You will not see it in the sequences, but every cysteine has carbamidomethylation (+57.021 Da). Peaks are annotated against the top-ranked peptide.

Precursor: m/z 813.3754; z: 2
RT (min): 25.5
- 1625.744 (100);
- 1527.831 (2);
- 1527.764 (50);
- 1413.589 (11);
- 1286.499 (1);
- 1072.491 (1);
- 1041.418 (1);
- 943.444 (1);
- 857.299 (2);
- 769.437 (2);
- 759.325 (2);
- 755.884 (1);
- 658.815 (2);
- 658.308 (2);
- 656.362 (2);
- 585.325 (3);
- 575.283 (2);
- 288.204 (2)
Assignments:
| m/z | ion |
|---|---|
| 288.204 | y2 +LR |
| 575.283 | y5 +GDD |
| 857.299 | y7 +S(ph)D |
| 1041.418 | y9 +AL |
| 1413.589 | y12 +KDE |
| 585.325 | b5 |
| 656.362 | b6 +A |
| 769.437 | b7 +L |
| 759.325 | y7-H3PO4 |
| 943.444 | y9-H3PO4 |
| 1072.491 | y10-H3PO4 |
| 658.308 | y12-H3PO4^2 |
| 1625.744 | parent |
| 658.815 | y12-H3PO4^2 M+1 |
Shortlist:
#1 VIKDEALS(ph)DGDDLR, probability 99%
PTMs: phosphorylation on S8
Molecular formula: C64H109N18O29P
Precursor error: +1.0 ppm
Matched intensity: 71%
Bond coverage: 6 of 13
Protein match: DNA repair protein complementing XP-C cells (XPC, Q01831)
Position in protein: 87-100
Protein's organism: Homo sapiens
Order taken from the database: V1-I2, K3-E5, S8-D9, G10-D12, L13-R14

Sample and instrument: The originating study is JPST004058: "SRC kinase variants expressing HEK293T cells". Species: Homo sapiens. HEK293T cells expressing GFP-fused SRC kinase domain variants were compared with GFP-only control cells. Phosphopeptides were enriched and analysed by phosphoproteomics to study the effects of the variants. Conditions of this sample: strain: HEK293T; material: cell lysate; extract: TiO2 phosphopeptide enrichment; genotype: GFP only (control). The peptides result from digestion with trypsin.